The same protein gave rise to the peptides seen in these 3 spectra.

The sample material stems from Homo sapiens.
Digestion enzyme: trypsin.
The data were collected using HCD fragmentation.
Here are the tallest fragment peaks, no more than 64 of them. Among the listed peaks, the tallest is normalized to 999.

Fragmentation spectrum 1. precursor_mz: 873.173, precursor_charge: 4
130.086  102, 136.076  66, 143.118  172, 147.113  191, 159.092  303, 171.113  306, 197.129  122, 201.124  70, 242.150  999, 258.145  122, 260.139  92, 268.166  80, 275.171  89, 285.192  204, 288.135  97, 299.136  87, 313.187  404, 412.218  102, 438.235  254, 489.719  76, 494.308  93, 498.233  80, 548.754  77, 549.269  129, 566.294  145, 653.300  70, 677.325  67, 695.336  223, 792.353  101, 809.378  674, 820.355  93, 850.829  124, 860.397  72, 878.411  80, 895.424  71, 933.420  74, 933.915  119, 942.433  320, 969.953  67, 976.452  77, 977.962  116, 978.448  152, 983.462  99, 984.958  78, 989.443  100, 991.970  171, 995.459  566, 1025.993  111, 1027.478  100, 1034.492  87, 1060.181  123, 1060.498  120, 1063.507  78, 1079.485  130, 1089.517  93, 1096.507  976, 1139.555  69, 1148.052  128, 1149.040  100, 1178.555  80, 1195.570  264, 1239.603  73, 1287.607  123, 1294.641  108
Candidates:
1. GLAAPSNLSM(ox)NQTLEGHSGSVQVVTWNEQYQK	confident
Peak assignments:
130.086  102 y1-NH3, 136.076  66 Imm-Y, 143.118  172 a2, 147.113  191 y1, 159.092  303 Imm-W, 171.113  306 b2, 197.129  122 unknown, 201.124  70 int. LS, 242.150  999 b3, 258.145  122 y2-NH3, 260.139  92 int. TW-CO, 268.166  80 unknown, 275.171  89 y2, 285.192  204 a4, 288.135  97 int. TW, 299.136  87 int. PSN, 313.187  404 b4, 412.218  102 int. PSNL, 438.235  254 y3, 489.719  76 y7-NH3++, 494.308  93 unknown, 498.233  80 y7++, 548.754  77 y8++, 549.269  129 y4-NH3, 566.294  145 y4, 653.300  70 unknown, 677.325  67 y5-H2O, 695.336  223 y5, 792.353  101 y6-NH3, 809.378  674 y6, 820.355  93 unknown, 850.829  124 unknown, 860.397  72 unknown, 878.411  80 unknown, 895.424  71 unknown, 933.420  74 unknown, 933.915  119 unknown, 942.433  320 unknown, 969.953  67 unknown, 976.452  77 b20-NH3++, 977.962  116 unknown, 978.448  152 unknown, 983.462  99 unknown, 984.958  78 b20++, 989.443  100 unknown, 991.970  171 unknown, 995.459  566 y7, 1025.993  111 unknown, 1027.478  100 y27+++, 1034.492  87 b21++, 1060.181  123 unknown, 1060.498  120 unknown, 1063.507  78 unknown, 1079.485  130 y8-NH3, 1089.517  93 b22-H2O++, 1096.507  976 y8, 1139.555  69 unknown, 1148.052  128 b23++, 1149.040  100 unknown, 1178.555  80 y9-NH3, 1195.570  264 y9, 1239.603  73 b25-NH3++, 1287.607  123 unknown, 1294.641  108 y10

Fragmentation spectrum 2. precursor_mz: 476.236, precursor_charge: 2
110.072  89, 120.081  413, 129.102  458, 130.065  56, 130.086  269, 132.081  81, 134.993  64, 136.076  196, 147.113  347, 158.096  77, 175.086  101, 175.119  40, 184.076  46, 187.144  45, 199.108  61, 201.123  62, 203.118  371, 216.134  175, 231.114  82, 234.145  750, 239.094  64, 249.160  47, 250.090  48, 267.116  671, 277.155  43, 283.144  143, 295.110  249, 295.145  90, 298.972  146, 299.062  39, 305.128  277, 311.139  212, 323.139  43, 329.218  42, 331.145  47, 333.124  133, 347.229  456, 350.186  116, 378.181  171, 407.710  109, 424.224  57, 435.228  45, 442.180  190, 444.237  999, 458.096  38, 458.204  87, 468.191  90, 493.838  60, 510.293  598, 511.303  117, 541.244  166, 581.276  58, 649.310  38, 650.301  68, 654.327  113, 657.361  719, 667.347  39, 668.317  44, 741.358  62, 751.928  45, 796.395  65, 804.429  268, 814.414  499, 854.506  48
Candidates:
1. M(ox)FFYLSK	confident
Peak assignments:
110.072  89 unknown, 120.081  413 Imm-F, 129.102  458 y1-H2O, 130.065  56 unknown, 130.086  269 y1-NH3, 132.081  81 unknown, 134.993  64 unknown, 136.076  196 Imm-Y, 147.113  347 y1, 158.096  77 unknown, 175.086  101 unknown, 175.119  40 unknown, 184.076  46 unknown, 187.144  45 unknown, 199.108  61 unknown, 201.123  62 int. LS, 203.118  371 unknown, 216.134  175 y2-H2O, 231.114  82 b2-CH4SO, 234.145  750 y2, 239.094  64 unknown, 249.160  47 int. YL-CO, 250.090  48 unknown, 267.116  671 a2, 277.155  43 int. YL, 283.144  143 int. FY-CO, 295.110  249 b2, 295.145  90 int. FF, 298.972  146 unknown, 299.062  39 unknown, 305.128  277 unknown, 311.139  212 int. FY, 323.139  43 unknown, 329.218  42 y3-H2O, 331.145  47 unknown, 333.124  133 unknown, 347.229  456 y3, 350.186  116 unknown, 378.181  171 b3-CH4SO, 407.710  109 unknown, 424.224  57 int. FYL, 435.228  45 unknown, 442.180  190 b3, 444.237  999 p-CH4SO++, 458.096  38 unknown, 458.204  87 int. FFY, 468.191  90 unknown, 493.838  60 unknown, 510.293  598 y4, 511.303  117 unknown, 541.244  166 b4-CH4SO, 581.276  58 unknown, 649.310  38 unknown, 650.301  68 unknown, 654.327  113 b5-CH4SO, 657.361  719 y5, 667.347  39 unknown, 668.317  44 unknown, 741.358  62 b6-CH4SO, 751.928  45 unknown, 796.395  65 unknown, 804.429  268 y6, 814.414  499 unknown, 854.506  48 unknown

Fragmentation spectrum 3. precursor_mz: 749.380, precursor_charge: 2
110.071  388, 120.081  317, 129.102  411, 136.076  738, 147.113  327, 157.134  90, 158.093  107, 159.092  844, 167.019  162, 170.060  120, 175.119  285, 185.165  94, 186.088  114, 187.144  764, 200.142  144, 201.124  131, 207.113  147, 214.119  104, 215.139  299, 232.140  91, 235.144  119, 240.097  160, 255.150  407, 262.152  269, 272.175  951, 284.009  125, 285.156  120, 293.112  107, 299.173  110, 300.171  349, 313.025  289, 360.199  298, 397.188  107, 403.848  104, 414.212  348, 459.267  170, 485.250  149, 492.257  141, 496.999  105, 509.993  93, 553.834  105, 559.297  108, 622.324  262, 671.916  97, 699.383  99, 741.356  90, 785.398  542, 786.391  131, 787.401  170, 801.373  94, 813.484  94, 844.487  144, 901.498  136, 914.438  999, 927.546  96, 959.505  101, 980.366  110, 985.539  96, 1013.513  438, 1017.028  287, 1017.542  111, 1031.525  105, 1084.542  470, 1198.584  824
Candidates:
1. WLNAVQ(deam)YYVQGR	confident
Peak assignments:
110.071  388 unknown, 120.081  317 unknown, 129.102  411 unknown, 136.076  738 Imm-Y, 147.113  327 unknown, 157.134  90 unknown, 158.093  107 y1-NH3, 159.092  844 Imm-W, 167.019  162 unknown, 170.060  120 unknown, 175.119  285 y1, 185.165  94 unknown, 186.088  114 int. NA, 187.144  764 unknown, 200.142  144 unknown, 201.124  131 unknown, 207.113  147 unknown, 214.119  104 unknown, 215.139  299 unknown, 232.140  91 y2, 235.144  119 unknown, 240.097  160 unknown, 255.150  407 unknown, 262.152  269 unknown, 272.175  951 a2, 284.009  125 unknown, 285.156  120 int. NAV, 293.112  107 int. Q(deam)Y, 299.173  110 int. LNA, 300.171  349 b2, 313.025  289 unknown, 360.199  298 y3, 397.188  107 b3-NH3, 403.848  104 unknown, 414.212  348 b3, 459.267  170 y4, 485.250  149 b4, 492.257  141 unknown, 496.999  105 unknown, 509.993  93 unknown, 553.834  105 unknown, 559.297  108 unknown, 622.324  262 y5, 671.916  97 unknown, 699.383  99 unknown, 741.356  90 unknown, 785.398  542 y6, 786.391  131 unknown, 787.401  170 unknown, 801.373  94 unknown, 813.484  94 unknown, 844.487  144 unknown, 901.498  136 unknown, 914.438  999 y7, 927.546  96 unknown, 959.505  101 unknown, 980.366  110 unknown, 985.539  96 unknown, 1013.513  438 y8, 1017.028  287 unknown, 1017.542  111 unknown, 1031.525  105 unknown, 1084.542  470 y9, 1198.584  824 y10

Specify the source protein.
WD repeat-containing protein 35 (WDR35, Q9P2L0).

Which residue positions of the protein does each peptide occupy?
MFFYLSK (1-7), GLAAPSNLSMNQTLEGHSGSVQVVTWNEQYQK (54-85), WLNAVQYYVQGR (816-827).

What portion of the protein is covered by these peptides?
51/1181 residues (4%).